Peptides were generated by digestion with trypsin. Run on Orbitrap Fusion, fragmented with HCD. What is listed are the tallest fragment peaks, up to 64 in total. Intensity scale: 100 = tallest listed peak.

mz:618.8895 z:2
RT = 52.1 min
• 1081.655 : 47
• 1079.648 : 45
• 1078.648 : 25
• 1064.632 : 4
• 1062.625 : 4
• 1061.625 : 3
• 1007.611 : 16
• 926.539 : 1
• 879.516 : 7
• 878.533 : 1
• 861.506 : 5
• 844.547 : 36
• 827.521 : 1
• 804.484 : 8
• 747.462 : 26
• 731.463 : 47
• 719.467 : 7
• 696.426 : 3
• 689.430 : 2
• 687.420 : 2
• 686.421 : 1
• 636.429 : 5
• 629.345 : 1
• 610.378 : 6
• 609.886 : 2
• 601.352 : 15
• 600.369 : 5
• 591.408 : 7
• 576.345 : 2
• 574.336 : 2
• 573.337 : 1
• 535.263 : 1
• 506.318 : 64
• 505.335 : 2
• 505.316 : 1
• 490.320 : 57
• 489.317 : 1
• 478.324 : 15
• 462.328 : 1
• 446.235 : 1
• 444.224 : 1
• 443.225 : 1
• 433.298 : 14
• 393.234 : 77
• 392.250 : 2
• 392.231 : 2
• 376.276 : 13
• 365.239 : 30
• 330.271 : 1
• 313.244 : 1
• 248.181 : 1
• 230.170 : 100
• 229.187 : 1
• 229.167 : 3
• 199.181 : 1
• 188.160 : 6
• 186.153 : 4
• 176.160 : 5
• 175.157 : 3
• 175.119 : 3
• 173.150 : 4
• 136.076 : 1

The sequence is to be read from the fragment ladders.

The precursor sits at m/z 618.8895 with charge 2+, so the neutral mass is 1235.764 Da.

y series from the C-terminal end, starting value H2O + H+ (19.018):
y1 376.276: +357.258 = K(+229.16)
y2 433.298: +57.022 = G
y3 490.320: +57.022 = G
y5 731.463: +241.143 = tentatively L/I + Q, order unknown
y6 844.547: +113.084 = L/I
Beyond the last y ion, up to the whole peptide (MH+): 392.22 = Y with the terminal +229.16

Starting from a proton (1.007), the b series reads from the N-terminus:
b1 393.234: +392.227 = Y with the terminal +229.16
b2 506.318: +113.084 = L/I
b4 747.462: +241.144 = tentatively L/I + Q, order unknown
b5 804.484: +57.022 = G
b6 861.506: +57.022 = G
End of the b ladder to MH+ - H2O: 357.26 = K(+229.16)

So far the sequence reads [TMT6plex]-YL[241.144 Da]GGK[TMT6plex], with masses in place of the unread parts. L stands for leucine or isoleucine, which have the same mass.

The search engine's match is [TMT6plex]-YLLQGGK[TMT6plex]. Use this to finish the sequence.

The gap of 241.144 is LQ, calculated 241.143.
Total: 1235.764 Da calculated, 1235.764 Da from the precursor.

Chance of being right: 0.95
Interpreted peaks:
136.076  Imm-Y
230.170  tag ion
365.239  a1
376.276  y1
393.234  b1
433.298  y2
478.324  a2
490.320  y3
506.318  b2
591.408  a3
600.369  y4-H2O
601.352  y4-NH3
609.886  p-H2O++
610.378  p-NH3++
719.467  a4
731.463  y5
747.462  b4
804.484  b5
827.521  y6-NH3
844.547  y6
861.506  b6